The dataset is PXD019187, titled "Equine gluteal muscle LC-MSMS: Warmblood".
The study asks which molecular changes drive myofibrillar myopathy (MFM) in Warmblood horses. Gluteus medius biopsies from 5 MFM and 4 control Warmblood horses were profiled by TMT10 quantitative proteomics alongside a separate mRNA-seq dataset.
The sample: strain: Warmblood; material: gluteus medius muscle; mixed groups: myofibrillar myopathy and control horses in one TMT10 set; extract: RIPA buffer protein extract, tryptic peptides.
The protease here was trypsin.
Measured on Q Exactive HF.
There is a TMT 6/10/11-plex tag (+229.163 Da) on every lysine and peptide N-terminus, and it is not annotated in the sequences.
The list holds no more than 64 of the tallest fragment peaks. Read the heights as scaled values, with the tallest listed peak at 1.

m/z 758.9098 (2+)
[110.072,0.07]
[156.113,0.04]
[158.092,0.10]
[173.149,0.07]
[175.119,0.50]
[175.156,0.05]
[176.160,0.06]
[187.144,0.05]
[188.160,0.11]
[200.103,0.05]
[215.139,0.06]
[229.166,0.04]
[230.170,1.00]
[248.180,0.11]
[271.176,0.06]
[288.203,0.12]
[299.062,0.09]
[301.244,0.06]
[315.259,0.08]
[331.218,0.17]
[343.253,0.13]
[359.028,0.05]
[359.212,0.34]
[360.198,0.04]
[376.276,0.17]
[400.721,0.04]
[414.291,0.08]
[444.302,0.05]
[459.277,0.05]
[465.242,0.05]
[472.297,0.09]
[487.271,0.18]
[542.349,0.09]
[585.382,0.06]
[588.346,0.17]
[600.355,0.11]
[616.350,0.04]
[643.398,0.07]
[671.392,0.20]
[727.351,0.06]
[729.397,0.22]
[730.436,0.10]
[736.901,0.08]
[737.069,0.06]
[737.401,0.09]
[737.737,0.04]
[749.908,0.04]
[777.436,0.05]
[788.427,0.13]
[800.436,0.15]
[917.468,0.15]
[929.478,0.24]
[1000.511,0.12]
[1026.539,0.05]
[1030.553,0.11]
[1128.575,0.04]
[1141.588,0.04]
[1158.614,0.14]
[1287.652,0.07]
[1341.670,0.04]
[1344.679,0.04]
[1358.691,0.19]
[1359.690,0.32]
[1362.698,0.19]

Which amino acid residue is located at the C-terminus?
R, arginine.

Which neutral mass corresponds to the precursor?
(m/z − 1.00728) × 2 = 1515.805 Da.

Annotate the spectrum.
y1 +R at 175.119, y2 +L at 288.203, y5 +AQT at 588.346, y7 +AE at 788.427, y8 +E at 917.468, y9 +L at 1030.553, y10 +Q at 1158.614, b1 +E at 359.212, b2 +Q at 487.271, b3 +L at 600.355, b4 +E at 729.397, b5 +A at 800.436, b6 +E at 929.478, b7 +A at 1000.511, b8 +Q at 1128.575, y1-NH3 at 158.092, y2-NH3 at 271.176, y10-NH3 at 1141.588, a1 at 331.218, a2 at 459.277, precursor-H2O(2+) at 749.908, internal TL-CO at 187.144, internal AQ at 200.103, internal TL at 215.139, intact tag at 230.170

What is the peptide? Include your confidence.
EQLEAEAQTLR
Estimated probability: 99%
Close rivals: none close

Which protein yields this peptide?
PBX homeobox interacting protein 1 (PBXIP1, A0A9L0RTJ4), residues 426 to 436.